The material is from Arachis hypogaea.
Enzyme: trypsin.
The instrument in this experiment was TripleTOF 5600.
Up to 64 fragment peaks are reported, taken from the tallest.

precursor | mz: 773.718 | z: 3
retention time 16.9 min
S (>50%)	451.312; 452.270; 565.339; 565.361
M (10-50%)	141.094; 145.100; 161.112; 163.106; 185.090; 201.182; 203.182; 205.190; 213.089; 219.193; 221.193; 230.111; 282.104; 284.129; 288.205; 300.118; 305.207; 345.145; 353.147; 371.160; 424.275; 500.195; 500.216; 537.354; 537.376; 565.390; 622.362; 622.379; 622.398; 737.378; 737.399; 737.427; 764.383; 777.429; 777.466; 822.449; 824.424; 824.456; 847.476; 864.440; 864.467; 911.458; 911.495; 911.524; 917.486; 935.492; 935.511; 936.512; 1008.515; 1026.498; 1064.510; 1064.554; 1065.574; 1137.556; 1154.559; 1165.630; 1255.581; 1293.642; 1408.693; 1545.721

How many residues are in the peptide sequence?
16 residues in total.

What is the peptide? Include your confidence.
(+304.21)-FLPDSAETQDSSDGNK(+304.21)
Reliability: 0.99

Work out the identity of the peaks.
{"565.361": "b2", "452.270": "b1", "451.312": "y1", "622.379": "y3", "1026.498": "y7", "1064.554": "b7", "737.399": "y4", "911.458": "y6", "777.429": "b4", "1154.559": "y8", "537.376": "a2", "1408.693": "b10", "864.467": "b5", "824.456": "y5", "917.486": "b6-18", "935.511": "b6", "300.118": "int. PDS", "1293.642": "b9", "1255.581": "y9", "500.195": "int. PDSAE"}

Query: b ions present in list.
b1, b2, b4, b5, b6, b7, b9 and b10.